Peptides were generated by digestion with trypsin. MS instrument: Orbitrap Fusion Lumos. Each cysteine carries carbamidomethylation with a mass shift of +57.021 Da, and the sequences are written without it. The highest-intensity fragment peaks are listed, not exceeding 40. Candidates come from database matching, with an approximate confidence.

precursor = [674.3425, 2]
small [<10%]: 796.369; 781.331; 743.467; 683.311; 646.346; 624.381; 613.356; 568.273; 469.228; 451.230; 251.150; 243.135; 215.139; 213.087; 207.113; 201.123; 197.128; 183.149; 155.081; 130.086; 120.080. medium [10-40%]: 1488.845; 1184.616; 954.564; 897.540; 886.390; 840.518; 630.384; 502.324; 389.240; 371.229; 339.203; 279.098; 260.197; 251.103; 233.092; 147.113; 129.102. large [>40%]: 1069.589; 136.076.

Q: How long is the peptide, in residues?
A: 12 amino acid residues.

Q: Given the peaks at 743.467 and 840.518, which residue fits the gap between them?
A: The residue matching the gap of 97.051 is proline (P), residue mass 97.053.

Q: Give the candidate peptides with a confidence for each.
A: YDN[+0.9840]GGPLQIELK
Confidence: 0.99

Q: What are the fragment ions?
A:
m/z 129.102: y1-H2O
m/z 130.086: y1-NH3
m/z 136.076: immonium Y
m/z 147.113: y1
m/z 155.081: int. GP
m/z 215.139: int. IE-CO
m/z 243.135: int. IE
m/z 251.103: a2
m/z 260.197: y2
m/z 279.098: b2
m/z 339.203: int. PLQ
m/z 371.229: y3-H2O
m/z 389.240: y3
m/z 502.324: y4
m/z 613.356: y5-NH3
m/z 630.384: y5
m/z 743.467: y6
m/z 840.518: y7
m/z 897.540: y8
m/z 954.564: y9
m/z 1069.589: y10
m/z 1184.616: y11